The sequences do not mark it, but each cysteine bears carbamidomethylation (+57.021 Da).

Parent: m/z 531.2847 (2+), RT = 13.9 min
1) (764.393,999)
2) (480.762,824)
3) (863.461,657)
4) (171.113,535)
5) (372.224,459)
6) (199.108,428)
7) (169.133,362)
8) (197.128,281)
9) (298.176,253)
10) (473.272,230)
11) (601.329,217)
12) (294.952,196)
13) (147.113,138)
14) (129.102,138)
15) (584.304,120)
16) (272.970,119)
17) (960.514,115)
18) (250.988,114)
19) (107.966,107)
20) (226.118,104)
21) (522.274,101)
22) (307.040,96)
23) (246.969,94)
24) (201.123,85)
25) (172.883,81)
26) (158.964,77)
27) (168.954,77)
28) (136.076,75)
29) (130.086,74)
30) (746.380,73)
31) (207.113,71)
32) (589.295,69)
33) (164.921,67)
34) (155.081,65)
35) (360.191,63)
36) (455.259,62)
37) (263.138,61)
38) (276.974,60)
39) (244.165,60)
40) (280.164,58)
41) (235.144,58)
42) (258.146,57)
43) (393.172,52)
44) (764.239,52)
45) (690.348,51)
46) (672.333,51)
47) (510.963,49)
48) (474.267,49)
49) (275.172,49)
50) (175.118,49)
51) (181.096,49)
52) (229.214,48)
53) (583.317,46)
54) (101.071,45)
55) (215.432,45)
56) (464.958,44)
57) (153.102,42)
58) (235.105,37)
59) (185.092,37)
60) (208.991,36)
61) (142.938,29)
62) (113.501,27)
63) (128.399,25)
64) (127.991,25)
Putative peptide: TPVYQTPQK 99%
Mods: none
Chemical formula: C48H76N12O15
Explained intensity: 77%
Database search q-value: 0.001
Order not shown by the fragments: none
Marked peaks: [(147.113, "y1"), (275.172, "y2"), (372.224, "y3"), (473.272, "y4"), (601.329, "y5"), (764.393, "y6"), (863.461, "y7"), (960.514, "y8"), (480.762, "y8++"), (199.108, "b2"), (298.176, "b3"), (589.295, "b5"), (690.348, "b6"), (129.102, "y1-H2O"), (130.086, "y1-NH3"), (258.146, "y2-NH3"), (455.259, "y4-H2O"), (583.317, "y5-H2O"), (584.304, "y5-NH3"), (746.380, "y6-H2O"), (181.096, "b2-H2O"), (280.164, "b3-H2O"), (672.333, "b6-H2O"), (171.113, "a2"), (522.274, "precursor-H2O++"), (169.133, "int PV-CO"), (197.128, "int PV"), (226.118, "int PQ"), (235.144, "int VY-CO"), (263.138, "int VY"), (360.191, "int PVY"), (101.071, "imm Q"), (136.076, "imm Y")]

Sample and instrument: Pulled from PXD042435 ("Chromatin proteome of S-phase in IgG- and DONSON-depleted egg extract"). This sample is of Xenopus laevis origin. The sample: material: egg extract replicating chromatin; fraction: band 03. Cleaved with trypsin. The instrument used was Orbitrap Fusion Lumos.